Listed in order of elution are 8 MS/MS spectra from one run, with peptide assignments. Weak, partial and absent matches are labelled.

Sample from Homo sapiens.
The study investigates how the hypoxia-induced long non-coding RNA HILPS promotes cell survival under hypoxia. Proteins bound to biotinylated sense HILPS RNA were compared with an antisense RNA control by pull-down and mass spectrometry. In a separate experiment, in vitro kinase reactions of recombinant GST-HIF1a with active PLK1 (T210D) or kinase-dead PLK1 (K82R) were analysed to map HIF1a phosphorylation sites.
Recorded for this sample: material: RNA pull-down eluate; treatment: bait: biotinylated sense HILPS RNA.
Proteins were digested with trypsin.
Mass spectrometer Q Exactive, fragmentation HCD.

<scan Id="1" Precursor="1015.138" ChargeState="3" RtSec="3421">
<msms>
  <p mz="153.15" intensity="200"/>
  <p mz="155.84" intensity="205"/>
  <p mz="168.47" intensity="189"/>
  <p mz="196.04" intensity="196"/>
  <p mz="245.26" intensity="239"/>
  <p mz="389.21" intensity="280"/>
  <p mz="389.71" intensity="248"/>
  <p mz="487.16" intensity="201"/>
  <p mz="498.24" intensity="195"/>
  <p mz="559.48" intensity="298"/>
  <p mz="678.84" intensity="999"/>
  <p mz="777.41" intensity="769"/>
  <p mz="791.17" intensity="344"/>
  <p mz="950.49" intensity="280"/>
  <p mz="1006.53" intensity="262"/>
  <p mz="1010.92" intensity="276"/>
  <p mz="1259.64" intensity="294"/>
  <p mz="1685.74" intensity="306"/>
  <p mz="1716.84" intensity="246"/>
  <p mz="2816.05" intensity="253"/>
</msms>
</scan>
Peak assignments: y7 = 777.41, y7^2 = 389.21, y13^2 = 678.84, b16 = 1685.74
Shortlist:
* EDPQARPLEGSSSEDSPPEGQAPPSHSPR picked at isotope +2 (about even, 60%)

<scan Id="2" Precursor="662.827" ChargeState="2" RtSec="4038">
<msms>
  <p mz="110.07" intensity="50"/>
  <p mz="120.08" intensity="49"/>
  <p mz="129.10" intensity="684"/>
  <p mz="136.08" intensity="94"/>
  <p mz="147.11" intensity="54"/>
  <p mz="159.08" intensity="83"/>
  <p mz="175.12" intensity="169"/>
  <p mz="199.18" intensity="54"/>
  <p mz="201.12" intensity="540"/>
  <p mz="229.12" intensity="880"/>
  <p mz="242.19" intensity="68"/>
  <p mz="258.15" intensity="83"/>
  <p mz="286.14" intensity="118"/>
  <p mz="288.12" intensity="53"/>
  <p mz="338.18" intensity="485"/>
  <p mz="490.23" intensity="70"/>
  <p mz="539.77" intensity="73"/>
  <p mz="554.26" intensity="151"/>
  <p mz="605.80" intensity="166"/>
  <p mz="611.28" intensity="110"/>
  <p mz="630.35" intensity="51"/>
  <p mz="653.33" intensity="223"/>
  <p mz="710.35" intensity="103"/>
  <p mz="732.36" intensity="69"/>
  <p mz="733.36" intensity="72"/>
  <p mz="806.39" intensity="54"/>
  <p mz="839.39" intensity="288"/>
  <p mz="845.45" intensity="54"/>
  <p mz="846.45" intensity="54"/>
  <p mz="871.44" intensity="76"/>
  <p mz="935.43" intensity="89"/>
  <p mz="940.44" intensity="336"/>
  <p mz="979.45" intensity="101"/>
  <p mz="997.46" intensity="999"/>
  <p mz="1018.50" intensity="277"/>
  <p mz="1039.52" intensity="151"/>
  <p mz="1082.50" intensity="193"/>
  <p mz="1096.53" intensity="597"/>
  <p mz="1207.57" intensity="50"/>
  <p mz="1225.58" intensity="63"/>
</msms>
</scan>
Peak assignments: y1 +R = 175.12, y2 +Y = 338.18, y4 +TD = 554.26, y5 +V = 653.33, y6 +E(cam) = 839.39, y7 +T = 940.44, y8 +G = 997.46, y9 +V = 1096.53, y10 +E = 1225.58, b2 +VE = 229.12, y8-18 = 979.45, y8-18^2 = 490.23, y9-18^2 = 539.77, y10-18 = 1207.57, a2 = 201.12, int. GT = 159.08, int. VGT = 258.15, int. E(cam)V = 286.14, int. TE(cam) = 288.12, imm Y = 136.08
Shortlist:
* VEVGTE(cam)VTDYR (more likely than not, 70%)

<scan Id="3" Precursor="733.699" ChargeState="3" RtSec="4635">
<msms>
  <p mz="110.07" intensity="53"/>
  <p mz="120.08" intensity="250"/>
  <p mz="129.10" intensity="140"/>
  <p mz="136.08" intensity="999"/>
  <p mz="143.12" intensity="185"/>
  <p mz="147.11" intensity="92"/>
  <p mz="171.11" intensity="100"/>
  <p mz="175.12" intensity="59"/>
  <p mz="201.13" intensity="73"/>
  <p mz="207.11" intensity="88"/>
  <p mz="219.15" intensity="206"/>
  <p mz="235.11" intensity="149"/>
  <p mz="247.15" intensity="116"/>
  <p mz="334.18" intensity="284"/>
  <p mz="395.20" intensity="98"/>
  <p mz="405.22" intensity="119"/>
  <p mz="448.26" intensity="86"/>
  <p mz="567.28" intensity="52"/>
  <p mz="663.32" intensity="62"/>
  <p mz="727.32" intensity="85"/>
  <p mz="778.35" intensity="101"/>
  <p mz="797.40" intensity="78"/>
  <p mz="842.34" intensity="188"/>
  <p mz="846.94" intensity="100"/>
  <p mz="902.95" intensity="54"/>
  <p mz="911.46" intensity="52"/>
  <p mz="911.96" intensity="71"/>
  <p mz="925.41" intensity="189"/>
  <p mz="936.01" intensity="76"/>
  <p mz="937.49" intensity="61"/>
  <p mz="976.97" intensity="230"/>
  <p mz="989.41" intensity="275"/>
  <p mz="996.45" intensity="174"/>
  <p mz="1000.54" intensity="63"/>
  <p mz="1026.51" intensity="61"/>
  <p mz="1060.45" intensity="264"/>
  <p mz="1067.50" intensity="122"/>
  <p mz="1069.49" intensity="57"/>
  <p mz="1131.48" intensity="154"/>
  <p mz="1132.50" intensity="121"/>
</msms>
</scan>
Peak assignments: y1 +K = 147.11, y9 = 937.49, y15^2 = 797.40, y16^2 +V = 846.94, y17^2 +E = 911.46, y18^2 +M = 976.97, y19^2 +V = 1026.51, b2 +FV = 247.15, y1-18 = 129.10, y17-17^2 = 902.95, a2 = 219.15, int. KFQ(deam) = 405.22, imm F = 120.08, y17^2 isotope = 911.96
Shortlist:
* FVMEVEVDGQKFQ(deam)GAGSNKK (about even, 60%)
* FVMEVEVDGQKFQGAGSN(deam)KK (less likely, 20%)
Localization is not certain.

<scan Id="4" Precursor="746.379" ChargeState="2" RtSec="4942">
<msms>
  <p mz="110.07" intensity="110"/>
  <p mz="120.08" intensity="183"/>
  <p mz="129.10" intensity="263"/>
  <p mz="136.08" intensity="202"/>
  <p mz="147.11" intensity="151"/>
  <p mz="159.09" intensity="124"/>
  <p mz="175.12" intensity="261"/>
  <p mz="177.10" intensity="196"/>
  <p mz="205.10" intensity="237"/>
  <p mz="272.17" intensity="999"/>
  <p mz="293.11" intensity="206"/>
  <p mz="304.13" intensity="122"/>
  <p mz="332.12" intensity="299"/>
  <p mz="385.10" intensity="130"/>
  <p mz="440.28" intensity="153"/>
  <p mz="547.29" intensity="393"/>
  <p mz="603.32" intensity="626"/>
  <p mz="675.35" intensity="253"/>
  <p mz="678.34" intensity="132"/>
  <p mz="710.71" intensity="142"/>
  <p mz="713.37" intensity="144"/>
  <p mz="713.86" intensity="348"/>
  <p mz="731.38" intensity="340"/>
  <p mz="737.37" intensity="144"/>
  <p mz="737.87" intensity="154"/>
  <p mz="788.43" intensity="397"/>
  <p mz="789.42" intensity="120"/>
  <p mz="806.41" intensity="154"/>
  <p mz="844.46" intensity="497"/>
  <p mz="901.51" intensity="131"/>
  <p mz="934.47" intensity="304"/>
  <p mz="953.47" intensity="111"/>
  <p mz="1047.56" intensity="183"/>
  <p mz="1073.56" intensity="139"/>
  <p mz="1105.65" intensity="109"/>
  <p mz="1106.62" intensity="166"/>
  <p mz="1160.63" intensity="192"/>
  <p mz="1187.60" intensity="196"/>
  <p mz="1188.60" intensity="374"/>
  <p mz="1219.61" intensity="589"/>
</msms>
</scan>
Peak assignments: y1 +R = 175.12, y5 = 547.29, y6 +Q = 675.35, y7 +I = 788.43, y8 +I = 901.51, y9 +D(cam) = 1073.56, y10 +D = 1188.60, b2 +GF = 205.10, a2 = 177.10, parent-18^2 = 737.37, parent-17^2 = 737.87, imm F = 120.08
Shortlist:
* GFVDD(cam)IIQPSSTR (more likely than not, 75%)

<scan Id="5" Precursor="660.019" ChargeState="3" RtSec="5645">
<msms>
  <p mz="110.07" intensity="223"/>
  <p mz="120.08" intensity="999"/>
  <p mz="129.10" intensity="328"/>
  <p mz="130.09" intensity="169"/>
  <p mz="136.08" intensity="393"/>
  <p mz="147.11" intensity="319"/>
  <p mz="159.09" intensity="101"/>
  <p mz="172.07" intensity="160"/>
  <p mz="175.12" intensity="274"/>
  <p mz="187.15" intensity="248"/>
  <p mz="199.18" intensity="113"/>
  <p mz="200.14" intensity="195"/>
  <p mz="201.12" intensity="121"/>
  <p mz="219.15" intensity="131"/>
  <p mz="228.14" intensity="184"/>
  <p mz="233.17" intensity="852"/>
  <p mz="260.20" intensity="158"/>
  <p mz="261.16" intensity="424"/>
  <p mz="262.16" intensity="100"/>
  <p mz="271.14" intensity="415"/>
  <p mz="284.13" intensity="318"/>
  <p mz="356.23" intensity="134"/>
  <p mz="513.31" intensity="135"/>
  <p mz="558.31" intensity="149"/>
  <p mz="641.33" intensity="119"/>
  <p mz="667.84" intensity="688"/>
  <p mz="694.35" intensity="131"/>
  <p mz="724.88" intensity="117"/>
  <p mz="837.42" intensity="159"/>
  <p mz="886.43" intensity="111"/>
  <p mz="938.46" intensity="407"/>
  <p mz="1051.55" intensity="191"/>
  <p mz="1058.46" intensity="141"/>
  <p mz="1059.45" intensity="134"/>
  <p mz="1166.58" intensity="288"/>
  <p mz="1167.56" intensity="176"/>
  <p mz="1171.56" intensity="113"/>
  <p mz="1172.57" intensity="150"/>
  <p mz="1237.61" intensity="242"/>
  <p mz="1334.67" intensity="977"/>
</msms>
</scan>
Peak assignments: y1 +R = 175.12, y5 = 694.35, y6 +E(me) = 837.42, y7 +T = 938.46, y8 +I = 1051.55, y9 +D = 1166.58, y10 +A = 1237.61, y11 +P = 1334.67, y11^2 = 667.84, b2 +LF = 261.16, a2 = 233.17, int. GN = 172.07, int. NL-28 = 200.14, int. NL = 228.14, int. VGN = 271.14, int. PAD = 284.13, imm F = 120.08
Shortlist:
* LFVGNLPADITE(me)DEFKR (highly likely, 85%)

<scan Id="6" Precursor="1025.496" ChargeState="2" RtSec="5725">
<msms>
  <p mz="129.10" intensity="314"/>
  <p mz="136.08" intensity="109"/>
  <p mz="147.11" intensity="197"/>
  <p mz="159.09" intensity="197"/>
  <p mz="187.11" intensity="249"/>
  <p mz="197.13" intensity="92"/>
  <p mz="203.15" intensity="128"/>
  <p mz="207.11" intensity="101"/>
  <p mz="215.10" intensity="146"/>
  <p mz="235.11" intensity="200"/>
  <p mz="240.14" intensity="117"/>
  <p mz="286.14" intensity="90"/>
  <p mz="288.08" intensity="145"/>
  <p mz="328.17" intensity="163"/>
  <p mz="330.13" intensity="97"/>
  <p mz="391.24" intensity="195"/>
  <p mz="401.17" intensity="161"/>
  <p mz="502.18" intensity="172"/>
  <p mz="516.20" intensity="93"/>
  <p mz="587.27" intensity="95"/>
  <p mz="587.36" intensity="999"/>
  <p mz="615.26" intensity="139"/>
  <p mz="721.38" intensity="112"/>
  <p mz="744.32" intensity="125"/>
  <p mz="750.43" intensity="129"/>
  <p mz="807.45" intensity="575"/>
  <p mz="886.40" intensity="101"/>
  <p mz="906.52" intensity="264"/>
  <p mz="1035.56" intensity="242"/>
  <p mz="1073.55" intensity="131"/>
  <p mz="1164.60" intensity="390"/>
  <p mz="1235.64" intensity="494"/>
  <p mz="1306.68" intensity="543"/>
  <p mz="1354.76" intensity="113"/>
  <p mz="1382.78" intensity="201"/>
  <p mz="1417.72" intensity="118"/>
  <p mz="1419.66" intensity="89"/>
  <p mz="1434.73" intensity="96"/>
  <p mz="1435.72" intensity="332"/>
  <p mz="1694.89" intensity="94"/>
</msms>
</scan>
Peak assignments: y1 +K = 147.11, y3 +MI = 391.24, y5 +PV = 587.36, y6 +Y = 750.43, y7 +G = 807.45, y8 +V = 906.52, y9 +E = 1035.56, y10 +E = 1164.60, y11 +A = 1235.64, y12 +A = 1306.68, y13 +Q(deam) = 1435.72, b2 +DV = 215.10, b3 +D = 330.13, b5 +DG = 502.18, b6 +L = 615.26, y1-18 = 129.10, y13-18 = 1417.72, a2 = 187.11, int. PV = 197.13, int. DGL = 286.14, int. DDG = 288.08, int. PVM = 328.17, int. DDGL = 401.17, imm Y = 136.08
Shortlist:
* DVDDGLQ(deam)AAEEVGYPVMIK (highly likely, 90%)
* DVDDGLQAAEEVGYPVMIK picked at isotope +1 (less likely, 5%)
The 1 Da shift has two readings: isotope or deamidation.

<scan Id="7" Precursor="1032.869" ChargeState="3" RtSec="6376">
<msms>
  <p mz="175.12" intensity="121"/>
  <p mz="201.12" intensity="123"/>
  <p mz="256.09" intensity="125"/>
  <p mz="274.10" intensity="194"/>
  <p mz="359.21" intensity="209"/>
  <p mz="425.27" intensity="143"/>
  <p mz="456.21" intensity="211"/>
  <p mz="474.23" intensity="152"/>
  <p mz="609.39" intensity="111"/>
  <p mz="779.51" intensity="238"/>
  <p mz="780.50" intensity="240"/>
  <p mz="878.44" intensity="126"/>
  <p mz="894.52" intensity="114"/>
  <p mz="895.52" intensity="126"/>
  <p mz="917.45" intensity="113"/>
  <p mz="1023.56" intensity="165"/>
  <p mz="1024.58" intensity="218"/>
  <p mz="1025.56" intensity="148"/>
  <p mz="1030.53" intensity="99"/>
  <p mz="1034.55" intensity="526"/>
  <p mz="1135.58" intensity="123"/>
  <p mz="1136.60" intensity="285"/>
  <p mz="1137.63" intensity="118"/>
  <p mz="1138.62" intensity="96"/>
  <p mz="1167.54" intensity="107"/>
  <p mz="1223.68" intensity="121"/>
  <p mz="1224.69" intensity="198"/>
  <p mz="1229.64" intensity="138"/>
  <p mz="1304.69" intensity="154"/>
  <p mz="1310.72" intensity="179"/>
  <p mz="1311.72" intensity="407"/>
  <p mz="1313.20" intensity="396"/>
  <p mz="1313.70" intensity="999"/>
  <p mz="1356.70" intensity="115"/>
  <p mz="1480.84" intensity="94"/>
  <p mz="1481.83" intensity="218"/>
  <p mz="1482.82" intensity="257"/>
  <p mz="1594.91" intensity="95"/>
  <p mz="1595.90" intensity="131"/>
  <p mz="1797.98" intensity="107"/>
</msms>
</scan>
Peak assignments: y1 +R = 175.12, y3 +HI = 425.27, y5 +AL = 609.39, y7 +GL = 779.51, y8 +D = 894.52, y9 +Q(deam) = 1023.56, y11 +SL = 1223.68, y12 +S = 1310.72, y14 +GI = 1480.84, b3 +EGS = 274.10, b5 +LS = 474.23, b3-18 = 256.09, b5-18 = 456.21, y8 isotope = 895.52
Shortlist:
* EGSLSPASVGSDTLSDLGISSLQ(deam)DGLALHIR (highly likely, 90%)

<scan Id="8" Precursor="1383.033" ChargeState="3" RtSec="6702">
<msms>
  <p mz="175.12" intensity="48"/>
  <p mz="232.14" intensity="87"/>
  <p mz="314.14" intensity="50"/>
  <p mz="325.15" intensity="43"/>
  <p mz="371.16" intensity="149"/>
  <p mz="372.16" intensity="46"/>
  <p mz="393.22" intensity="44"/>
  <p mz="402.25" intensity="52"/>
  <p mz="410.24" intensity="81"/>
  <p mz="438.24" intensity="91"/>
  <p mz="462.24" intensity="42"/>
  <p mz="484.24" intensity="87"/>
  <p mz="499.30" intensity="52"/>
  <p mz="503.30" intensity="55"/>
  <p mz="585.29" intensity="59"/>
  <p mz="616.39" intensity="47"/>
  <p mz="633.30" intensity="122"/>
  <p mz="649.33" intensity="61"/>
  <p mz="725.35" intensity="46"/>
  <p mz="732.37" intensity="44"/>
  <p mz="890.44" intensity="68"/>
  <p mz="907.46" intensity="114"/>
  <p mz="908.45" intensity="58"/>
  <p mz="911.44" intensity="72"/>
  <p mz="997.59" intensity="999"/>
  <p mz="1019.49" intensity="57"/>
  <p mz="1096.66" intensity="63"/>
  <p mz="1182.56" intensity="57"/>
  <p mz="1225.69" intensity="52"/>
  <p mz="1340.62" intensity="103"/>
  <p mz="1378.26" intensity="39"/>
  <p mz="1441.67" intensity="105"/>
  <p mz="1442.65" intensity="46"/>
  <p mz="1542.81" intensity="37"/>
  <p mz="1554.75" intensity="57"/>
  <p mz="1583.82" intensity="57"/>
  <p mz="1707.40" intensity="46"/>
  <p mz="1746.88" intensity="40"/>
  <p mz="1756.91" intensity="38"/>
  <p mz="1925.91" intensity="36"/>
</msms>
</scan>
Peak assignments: y1 +R = 175.12, y2 +G = 232.14, y4 +GI = 402.25, y5 +T = 503.30, y6 +I = 616.39, y11 = 997.59, y11^2 = 499.30, y12 +V = 1096.66, y13 +E = 1225.69, y16 +DNE = 1583.82, y17 +Y = 1746.88, b3 +ID(-h2o)N = 325.15, b4 +L = 438.24, b9 = 907.46, b6-17 = 649.33, b9-17 = 890.44, a4 = 410.24, int. GYQL = 462.24
Shortlist:
* ID(-h2o)NLIDPGSPFLELSQFAGYQLYDNEEVPGGGIITGIGR (less likely, 35%)